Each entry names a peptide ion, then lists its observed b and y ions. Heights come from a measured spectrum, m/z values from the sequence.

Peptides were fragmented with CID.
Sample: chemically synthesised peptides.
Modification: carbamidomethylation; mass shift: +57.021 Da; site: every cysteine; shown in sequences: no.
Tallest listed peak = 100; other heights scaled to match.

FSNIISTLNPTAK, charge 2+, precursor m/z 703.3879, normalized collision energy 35
	picco 319.198 int. 1 y3+
	picco 349.151 int. 10 b3+
	picco 416.250 int. 29 y4+
	picco 462.235 int. 30 b4+
	picco 529.316 int. 2 y10++
	picco 530.293 int. 44 y5+
	picco 575.319 int. 29 b5+
	picco 586.338 int. 2 y11++
	picco 629.854 int. 2 y12++
	picco 643.377 int. 21 y6+
	picco 662.351 int. 7 b6+
	picco 744.425 int. 24 y7+
	picco 763.398 int. 5 b7+
	picco 831.457 int. 100 y8+
	picco 876.483 int. 14 b8+
	picco 944.541 int. 89 y9+
	picco 990.525 int. 16 b9+
	picco 1057.625 int. 5 y10+
	picco 1171.668 int. 3 y11+
	picco 1188.626 int. 2 b11+
	picco 1259.663 int. 3 b12+

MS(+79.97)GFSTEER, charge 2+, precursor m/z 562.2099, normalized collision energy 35
	picco 175.119 int. 7 y1+
	picco 299.046 int. 17 b2+
	picco 304.162 int. 44 y2+
	picco 356.068 int. 2 b3+
	picco 384.680 int. 4 y6++
	picco 413.190 int. 4 y7++
	picco 433.204 int. 27 y3+
	picco 496.690 int. 5 y8++
	picco 503.136 int. 48 b4+
	picco 534.252 int. 42 y4+
	picco 590.168 int. 3 b5+
	picco 621.284 int. 100 y5+
	picco 691.216 int. 3 b6+
	picco 768.352 int. 14 y6+
	picco 820.258 int. 6 b7+
	picco 825.374 int. 44 y7+
	picco 949.301 int. 7 b8+
	picco 992.372 int. 23 y8+

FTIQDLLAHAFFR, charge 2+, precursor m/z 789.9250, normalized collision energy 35
	picco 249.123 int. 2 b2+
	picco 322.187 int. 4 y2+
	picco 362.207 int. 2 b3+
	picco 431.240 int. 2 y7++
	picco 469.256 int. 20 y3+
	picco 487.782 int. 4 y8++
	picco 490.266 int. 2 b4+
	picco 540.293 int. 41 y4+
	picco 545.296 int. 5 y9++
	picco 605.293 int. 10 b5+
	picco 609.325 int. 13 y10++
	picco 629.335 int. 2 b11++
	picco 665.867 int. 50 y11++
	picco 677.352 int. 84 y5+
	picco 702.869 int. 2 b12++
	picco 716.391 int. 15 y12++
	picco 718.377 int. 5 b6+
	picco 748.389 int. 100 y6+
	picco 831.461 int. 4 b7+
	picco 861.473 int. 67 y7+
	picco 902.498 int. 6 b8+
	picco 974.557 int. 42 y8+
	picco 1039.557 int. 18 b9+
	picco 1089.584 int. 48 y9+
	picco 1110.594 int. 14 b10+
	picco 1217.643 int. 16 y10+
	picco 1257.663 int. 6 b11+
	picco 1330.727 int. 4 y11+
	picco 1404.731 int. 9 b12+
	picco 1431.774 int. 1 y12+

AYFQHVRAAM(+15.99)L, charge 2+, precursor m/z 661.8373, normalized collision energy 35
	picco 235.108 int. 7 b2+
	picco 279.137 int. 7 y2+
	picco 350.174 int. 4 y3+
	picco 382.176 int. 6 b3+
	picco 407.224 int. 6 y7++
	picco 421.212 int. 4 y4+
	picco 451.735 int. 10 b7++
	picco 471.253 int. 7 y8++
	picco 487.254 int. 65 b8++
	picco 510.235 int. 6 b4+
	picco 522.772 int. 18 b9++
	picco 544.787 int. 34 y9++
	picco 577.313 int. 46 y5+
	picco 596.290 int. 100 b10++
	picco 626.319 int. 30 y10++
	picco 647.294 int. 61 b5+
	picco 676.381 int. 27 y6+
	picco 746.362 int. 37 b6+
	picco 813.440 int. 38 y7+
	picco 902.463 int. 18 b7+
	picco 941.499 int. 15 y8+
	picco 973.500 int. 28 b8+
	picco 1044.537 int. 17 b9+
	picco 1088.567 int. 4 y9+

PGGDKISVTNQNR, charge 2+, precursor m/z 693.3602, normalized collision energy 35
	picco 212.103 int. 1 b3+
	picco 289.162 int. 1 y2+
	picco 327.130 int. 27 b4+
	picco 328.174 int. 3 b7++
	picco 417.220 int. 4 y3+
	picco 455.225 int. 19 b5+
	picco 466.251 int. 1 y8++
	picco 530.299 int. 8 y9++
	picco 531.263 int. 13 y4+
	picco 549.283 int. 3 b11++
	picco 568.309 int. 20 b6+
	picco 587.812 int. 3 y10++
	picco 606.304 int. 6 b12++
	picco 616.323 int. 11 y11++
	picco 632.311 int. 32 y5+
	picco 644.834 int. 16 y12++
	picco 655.341 int. 9 b7+
	picco 731.379 int. 13 y6+
	picco 754.409 int. 13 b8+
	picco 818.411 int. 100 y7+
	picco 855.457 int. 4 b9+
	picco 931.496 int. 39 y8+
	picco 969.500 int. 3 b10+
	picco 1059.591 int. 21 y9+
	picco 1097.559 int. 2 b11+
	picco 1211.601 int. 2 b12+

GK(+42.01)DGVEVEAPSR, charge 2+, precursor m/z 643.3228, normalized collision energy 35
	picco 228.134 int. 10 b2+
	picco 262.151 int. 1 y2+
	picco 343.161 int. 18 b3+
	picco 359.204 int. 76 y3+
	picco 400.183 int. 4 b4+
	picco 430.241 int. 69 y4+
	picco 464.225 int. 2 b9++
	picco 472.246 int. 3 y9++
	picco 499.251 int. 39 b5+
	picco 512.751 int. 4 b10++
	picco 529.759 int. 2 y10++
	picco 556.267 int. 3 b11++
	picco 559.283 int. 61 y5+
	picco 614.812 int. 2 y11++
	picco 628.294 int. 20 b6+
	picco 658.352 int. 44 y6+
	picco 727.362 int. 35 b7+
	picco 787.394 int. 100 y7+
	picco 856.405 int. 41 b8+
	picco 886.463 int. 8 y8+
	picco 927.442 int. 56 b9+
	picco 943.484 int. 28 y9+
	picco 1024.495 int. 3 b10+
	picco 1058.511 int. 49 y10+
	picco 1111.527 int. 2 b11+

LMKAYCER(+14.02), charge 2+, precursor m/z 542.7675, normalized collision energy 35
	picco 189.135 int. 6 y1+
	picco 245.132 int. 4 b2+
	picco 304.167 int. 1 b5++
	picco 318.177 int. 3 y2+
	picco 373.227 int. 6 b3+
	picco 384.183 int. 6 b6++
	picco 420.705 int. 100 y6++
	picco 444.264 int. 22 b4+
	picco 448.704 int. 1 b7++
	picco 478.208 int. 14 y3+
	picco 486.225 int. 32 y7++
	picco 607.327 int. 5 b5+
	picco 641.271 int. 43 y4+
	picco 712.308 int. 76 y5+
	picco 767.358 int. 3 b6+
	picco 840.403 int. 29 y6+
	picco 896.400 int. 7 b7+
	picco 971.444 int. 2 y7+

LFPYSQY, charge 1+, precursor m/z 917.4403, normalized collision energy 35
	picco 397.172 int. 2 y3+
	picco 521.276 int. 1 b4+
	picco 608.308 int. 5 b5+
	picco 657.288 int. 100 y5+
	picco 736.366 int. 16 b6+
	picco 804.356 int. 2 y6+

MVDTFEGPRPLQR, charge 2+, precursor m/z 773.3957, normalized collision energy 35
	picco 303.178 int. 1 y2+
	picco 346.143 int. 3 b3+
	picco 383.738 int. 1 y6++
	picco 412.248 int. 36 y7++
	picco 447.191 int. 1 b4+
	picco 476.770 int. 2 y8++
	picco 513.314 int. 18 y4+
	picco 550.304 int. 2 y9++
	picco 600.828 int. 100 y10++
	picco 658.341 int. 7 y11++
	picco 707.875 int. 4 y12++
	picco 723.302 int. 2 b6+
	picco 823.490 int. 8 y7+
	picco 1033.477 int. 10 b9+
	picco 1243.614 int. 1 b11+
	picco 1371.673 int. 9 b12+

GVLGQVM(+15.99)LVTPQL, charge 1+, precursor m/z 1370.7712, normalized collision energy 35
	picco 458.261 int. 1 y4+
	picco 554.330 int. 1 b6+
	picco 670.413 int. 2 y6+
	picco 701.365 int. 4 b7+
	picco 814.449 int. 17 b8+
	picco 817.449 int. 4 y7+
	picco 913.518 int. 56 b9+
	picco 916.517 int. 1 y8+
	picco 1014.565 int. 100 b10+
	picco 1101.597 int. 4 y10+
	picco 1111.618 int. 2 b11+
	picco 1214.681 int. 4 y11+
	picco 1239.677 int. 15 b12+

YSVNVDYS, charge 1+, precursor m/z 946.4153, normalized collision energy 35
	picco 350.171 int. 1 b3+
	picco 464.214 int. 12 b4+
	picco 483.209 int. 2 y4+
	picco 563.282 int. 38 b5+
	picco 597.251 int. 9 y5+
	picco 678.309 int. 50 b6+
	picco 696.320 int. 8 y6+
	picco 841.373 int. 100 b7+

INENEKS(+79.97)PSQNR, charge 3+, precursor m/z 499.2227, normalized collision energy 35
	picco 175.119 int. 3 y1+
	picco 209.114 int. 2 y3++
	picco 228.134 int. 29 b2+
	picco 289.162 int. 6 y2+
	picco 301.156 int. 28 y5++
	picco 357.177 int. 15 b3+
	picco 364.682 int. 7 b6++
	picco 384.655 int. 4 y6++
	picco 417.220 int. 19 y3+
	picco 448.703 int. 40 y7++
	picco 471.220 int. 10 b4+
	picco 504.252 int. 7 y4+
	picco 513.224 int. 4 y8++
	picco 570.246 int. 52 y9++
	picco 600.262 int. 10 b5+
	picco 601.305 int. 29 y5+
	picco 604.253 int. 11 b10++
	picco 634.767 int. 92 y10++
	picco 661.275 int. 5 b11++
	picco 691.788 int. 100 y11++
	picco 728.357 int. 17 b6+
	picco 768.304 int. 3 y6+
	picco 895.356 int. 1 b7+
	picco 896.399 int. 2 y7+

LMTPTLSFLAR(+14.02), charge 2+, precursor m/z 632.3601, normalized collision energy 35
	picco 189.135 int. 3 y1+
	picco 245.132 int. 17 b2+
	picco 260.172 int. 3 y2+
	picco 346.180 int. 32 b3+
	picco 360.724 int. 2 y6++
	picco 373.256 int. 3 y3+
	picco 459.774 int. 31 y8++
	picco 510.298 int. 87 y9++
	picco 520.324 int. 4 y4+
	picco 544.280 int. 5 b5+
	picco 575.818 int. 9 y10++
	picco 607.356 int. 20 y5+
	picco 657.364 int. 9 b6+
	picco 720.440 int. 6 y6+
	picco 744.396 int. 3 b7+
	picco 821.488 int. 7 y7+
	picco 891.464 int. 2 b8+
	picco 918.541 int. 100 y8+
	picco 1004.549 int. 3 b9+
	picco 1019.588 int. 58 y9+
	picco 1075.586 int. 3 b10+